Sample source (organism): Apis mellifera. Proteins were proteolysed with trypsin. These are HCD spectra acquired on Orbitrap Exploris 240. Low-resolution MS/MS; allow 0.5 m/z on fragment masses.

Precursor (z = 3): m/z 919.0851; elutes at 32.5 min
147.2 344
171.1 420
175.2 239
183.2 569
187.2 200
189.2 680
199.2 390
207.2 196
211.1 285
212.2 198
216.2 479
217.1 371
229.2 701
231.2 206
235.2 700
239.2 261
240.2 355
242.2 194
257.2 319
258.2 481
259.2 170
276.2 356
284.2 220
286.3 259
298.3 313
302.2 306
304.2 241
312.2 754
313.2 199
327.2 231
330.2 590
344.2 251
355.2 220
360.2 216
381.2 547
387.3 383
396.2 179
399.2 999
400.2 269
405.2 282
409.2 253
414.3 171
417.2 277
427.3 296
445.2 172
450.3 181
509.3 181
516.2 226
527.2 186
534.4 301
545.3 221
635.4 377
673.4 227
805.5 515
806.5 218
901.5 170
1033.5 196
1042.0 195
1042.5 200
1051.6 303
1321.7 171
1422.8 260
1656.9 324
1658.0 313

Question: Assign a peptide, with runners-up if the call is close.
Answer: [Acetyl]-ADTSQQPLSEPHTNGVMDGLTEEEK [high, 99%]

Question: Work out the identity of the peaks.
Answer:
147.2 → y1+
211.1 → b2-H2O+
229.2 → b2+
258.2 → y2-H2O+
276.2 → y2+
302.2 → a3+
312.2 → b3-H2O+
330.2 → b3+
387.3 → y3-H2O+
399.2 → b4-H2O+
400.2 → b4-H2O+ isotope
405.2 → y3+
417.2 → b4+
516.2 → y4-H2O+
527.2 → b5-H2O+
534.4 → y4+
545.3 → b5+
635.4 → y5+
673.4 → b6+
805.5 → y7+
806.5 → y7+ isotope
1042.0 → y19++
1051.6 → y9+
1321.7 → y12+ or y24++
1422.8 → y13+
1656.9 → y15+
1658.0 → y15+ isotope

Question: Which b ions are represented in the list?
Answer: b2, b3, b4, b5 and b6.

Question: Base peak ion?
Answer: The peak at m/z 399.2 comes from b4-H2O+, that is, the first 4 residues (ADTS), charge 1+ after loss of water.

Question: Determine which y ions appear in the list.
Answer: y1, y2, y3, y4, y5, y7, y9, y13, y15 and y19.

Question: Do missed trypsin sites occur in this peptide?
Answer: No missed sites.